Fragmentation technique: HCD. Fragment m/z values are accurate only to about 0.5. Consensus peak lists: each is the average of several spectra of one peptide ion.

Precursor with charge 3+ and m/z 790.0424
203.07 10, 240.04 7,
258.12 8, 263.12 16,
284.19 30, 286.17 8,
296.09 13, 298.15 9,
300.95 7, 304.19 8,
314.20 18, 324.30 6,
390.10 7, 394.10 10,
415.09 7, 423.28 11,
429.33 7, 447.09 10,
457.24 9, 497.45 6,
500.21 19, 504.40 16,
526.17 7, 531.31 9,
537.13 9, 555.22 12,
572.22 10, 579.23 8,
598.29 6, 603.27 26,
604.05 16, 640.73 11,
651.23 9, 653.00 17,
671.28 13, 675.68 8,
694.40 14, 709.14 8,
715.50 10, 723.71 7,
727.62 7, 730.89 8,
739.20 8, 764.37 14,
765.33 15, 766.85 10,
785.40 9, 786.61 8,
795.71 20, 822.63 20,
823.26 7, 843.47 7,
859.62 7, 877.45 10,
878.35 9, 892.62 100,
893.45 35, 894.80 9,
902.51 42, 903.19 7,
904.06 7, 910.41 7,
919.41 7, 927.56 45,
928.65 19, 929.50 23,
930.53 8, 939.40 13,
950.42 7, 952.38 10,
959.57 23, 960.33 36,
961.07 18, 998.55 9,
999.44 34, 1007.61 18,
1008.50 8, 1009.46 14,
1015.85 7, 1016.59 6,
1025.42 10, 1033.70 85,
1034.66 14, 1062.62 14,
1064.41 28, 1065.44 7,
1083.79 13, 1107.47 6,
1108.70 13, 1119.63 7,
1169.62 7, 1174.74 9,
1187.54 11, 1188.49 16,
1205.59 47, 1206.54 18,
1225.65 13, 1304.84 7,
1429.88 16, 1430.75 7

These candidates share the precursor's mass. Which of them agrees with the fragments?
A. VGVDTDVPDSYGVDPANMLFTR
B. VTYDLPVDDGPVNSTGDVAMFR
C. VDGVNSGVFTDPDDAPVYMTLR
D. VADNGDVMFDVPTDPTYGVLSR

Best fit: D
Looking at matched b and y ions, we get 5 for A, 4 for B, 5 for C and 18 for D.

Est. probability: 99%
Labelled peaks:
531.31  y5
694.40  y6
795.71  y7
892.62  y8
447.09  y8^2
1007.61  y9
504.40  y9^2
1108.70  y10
1205.59  y11
603.27  y11^2
1304.84  y12
653.00  y12^2
286.17  b3
457.24  b5
572.22  b6
671.28  b7
1064.41  b10
739.20  b14^2
919.41  b17^2
785.40  b8-NH3
258.12  a3
429.33  a5
555.22  b6-NH3 or y10^2
893.45  y8 13C
1008.50  y9 13C
1065.44  b10 13C
1206.54  y11 13C